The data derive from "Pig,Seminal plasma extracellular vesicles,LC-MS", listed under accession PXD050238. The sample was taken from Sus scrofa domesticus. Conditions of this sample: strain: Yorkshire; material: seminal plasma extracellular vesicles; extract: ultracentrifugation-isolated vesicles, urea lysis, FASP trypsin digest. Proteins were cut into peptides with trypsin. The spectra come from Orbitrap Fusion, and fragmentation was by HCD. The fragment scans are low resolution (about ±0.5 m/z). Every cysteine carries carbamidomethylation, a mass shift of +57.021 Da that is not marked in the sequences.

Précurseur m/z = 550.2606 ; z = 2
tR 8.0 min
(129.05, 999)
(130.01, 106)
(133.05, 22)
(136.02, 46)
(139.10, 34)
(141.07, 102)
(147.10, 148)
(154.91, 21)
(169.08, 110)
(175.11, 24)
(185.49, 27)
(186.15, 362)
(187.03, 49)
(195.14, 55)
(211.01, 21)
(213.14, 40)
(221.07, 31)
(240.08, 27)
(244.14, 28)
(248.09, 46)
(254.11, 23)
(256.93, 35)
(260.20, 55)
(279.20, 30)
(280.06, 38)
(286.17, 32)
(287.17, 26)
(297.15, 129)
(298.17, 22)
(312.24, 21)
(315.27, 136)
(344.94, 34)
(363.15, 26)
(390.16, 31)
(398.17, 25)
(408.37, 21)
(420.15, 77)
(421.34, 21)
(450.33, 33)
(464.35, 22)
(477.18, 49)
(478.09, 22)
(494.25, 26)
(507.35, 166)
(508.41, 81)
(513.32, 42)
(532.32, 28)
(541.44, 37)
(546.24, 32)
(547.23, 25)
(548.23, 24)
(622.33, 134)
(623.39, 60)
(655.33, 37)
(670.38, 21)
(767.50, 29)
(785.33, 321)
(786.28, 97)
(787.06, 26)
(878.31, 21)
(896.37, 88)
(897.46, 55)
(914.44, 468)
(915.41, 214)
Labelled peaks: 147.10 (y1); 260.20 (y2); 420.15 (y3); 507.35 (y4); 622.33 (y5); 785.33 (y6); 914.44 (y7); 186.15 (b2); 315.27 (b3); 129.05 (y1-H2O); 896.37 (y7-H2O); 169.08 (b2-NH3); 297.15 (b3-H2O); 136.02 (Y immonium); 421.34 (y3+i); 623.39 (y5+i); 786.28 (y6+i); 915.41 (y7+i)
Peptide: GKEYDSCIK - 0.99
Molecular formula: C46H74N12O17S
Theoretical neutral mass: 1098.5016 Da
Intensity explained: 69%
Bonds covered: 7 of 8
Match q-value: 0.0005
Precursor neutral mass: 1098.507 Da